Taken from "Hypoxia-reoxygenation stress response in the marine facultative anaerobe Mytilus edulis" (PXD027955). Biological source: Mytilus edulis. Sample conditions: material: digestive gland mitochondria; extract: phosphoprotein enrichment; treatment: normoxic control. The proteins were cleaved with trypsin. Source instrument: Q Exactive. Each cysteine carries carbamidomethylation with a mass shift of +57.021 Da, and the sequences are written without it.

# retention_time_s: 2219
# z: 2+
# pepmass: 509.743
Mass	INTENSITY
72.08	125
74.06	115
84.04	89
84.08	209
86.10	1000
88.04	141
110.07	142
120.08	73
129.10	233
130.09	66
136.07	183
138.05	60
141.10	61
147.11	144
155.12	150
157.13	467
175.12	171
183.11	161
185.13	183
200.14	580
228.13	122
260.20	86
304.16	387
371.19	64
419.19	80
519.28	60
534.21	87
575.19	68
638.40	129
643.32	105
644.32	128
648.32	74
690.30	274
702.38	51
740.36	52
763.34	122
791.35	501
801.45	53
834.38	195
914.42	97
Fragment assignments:
175.12 y1 +R
304.16 y2 +E
419.19 y3 +D
534.21 y4 +D
690.30 y6 +GV
791.35 y7 +T
228.13 b2 +NL
200.14 a2
72.08 immonium V
74.06 immonium T
84.04 immonium E-H2O
86.10 immonium L/I
88.04 immonium D
Leading candidate: NLTGVDDER
Confidence: 99%
Matched intensity: 52%; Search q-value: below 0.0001; Source protein: SHP1 (MEDL_49319, A0A8S3TZW6); Position in protein: 12-20; Measured neutral mass: 1017.471 Da; Order not shown by the fragments: N1-L2, G4-V5
Probably co-isolated: ALADEGSDIK, charge 2, m/z 509.76; its peaks: y1 147.11, b2 185.13, y2 260.20, b4 371.19, y5 519.28, y6 648.32, y7 763.34, y8 834.38